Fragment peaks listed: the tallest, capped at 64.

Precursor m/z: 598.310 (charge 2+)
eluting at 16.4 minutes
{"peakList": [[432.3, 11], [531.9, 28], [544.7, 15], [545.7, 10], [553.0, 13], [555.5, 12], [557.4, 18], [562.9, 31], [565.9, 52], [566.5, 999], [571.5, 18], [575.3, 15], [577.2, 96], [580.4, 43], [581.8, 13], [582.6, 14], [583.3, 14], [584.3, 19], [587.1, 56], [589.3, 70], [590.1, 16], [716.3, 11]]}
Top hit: [+229.1629]-C[+57.0215]AAALM[+15.9949]ASR (0.90)
Modifications: a TMT 6/10/11-plex tag on the N-terminus, carbamidomethylation on C1 and oxidation on M6
Bond coverage: 0 of 8
From protein: Leucine-rich repeat-containing protein 41 (LRRC41, Q15345)
Residues: 297-305
Neutral mass: 1194.605 Da
Peak labels:
  589.3 prec-H2O^2+

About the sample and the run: Organism(s): Homo sapiens. Sample conditions: run type: fraction series; material: hiPSC-derived pancreatic endocrine cells and adult pancreatic islets (mixed in TMT pool); extract: basic pH reversed-phase peptide fraction. Proteolysis was carried out with trypsin. The instrument was Orbitrap Fusion, and the fragmentation method was CID. Expect fragment mass errors of up to 0.5 m/z.